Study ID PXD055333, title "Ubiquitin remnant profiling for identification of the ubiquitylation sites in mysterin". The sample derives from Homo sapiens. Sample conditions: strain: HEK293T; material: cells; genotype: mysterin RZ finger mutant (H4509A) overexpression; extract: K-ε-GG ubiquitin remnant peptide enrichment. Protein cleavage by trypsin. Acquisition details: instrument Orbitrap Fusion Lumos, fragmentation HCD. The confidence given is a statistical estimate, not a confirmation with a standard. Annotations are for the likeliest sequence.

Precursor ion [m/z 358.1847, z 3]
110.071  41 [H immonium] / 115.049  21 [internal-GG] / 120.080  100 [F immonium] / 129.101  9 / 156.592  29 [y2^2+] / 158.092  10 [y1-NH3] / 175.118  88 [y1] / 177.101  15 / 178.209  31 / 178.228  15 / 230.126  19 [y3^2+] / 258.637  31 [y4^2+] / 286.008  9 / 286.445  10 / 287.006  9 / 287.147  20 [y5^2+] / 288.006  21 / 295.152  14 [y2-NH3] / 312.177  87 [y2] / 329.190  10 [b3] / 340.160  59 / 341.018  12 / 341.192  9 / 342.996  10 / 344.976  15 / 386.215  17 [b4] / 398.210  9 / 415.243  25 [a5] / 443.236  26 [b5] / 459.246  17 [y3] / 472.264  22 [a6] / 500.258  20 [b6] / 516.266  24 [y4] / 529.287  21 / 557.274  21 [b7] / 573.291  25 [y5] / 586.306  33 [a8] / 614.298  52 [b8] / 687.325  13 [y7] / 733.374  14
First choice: SR(+28.03)GGGGGGFHR (prob. 85%)
Mods: dimethylation on R2 | Formula: C44H69N19O13 | Calculated monoisotopic mass: 1071.5322 Da | Mass error: +0.0 ppm | Matched intensity: 74% | Bond coverage: 8 of 10 | From protein: Splicing factor, proline- and glutamine-rich (SFPQ, P23246) | Position in protein: 8-18 | Neutral mass: 1071.532 Da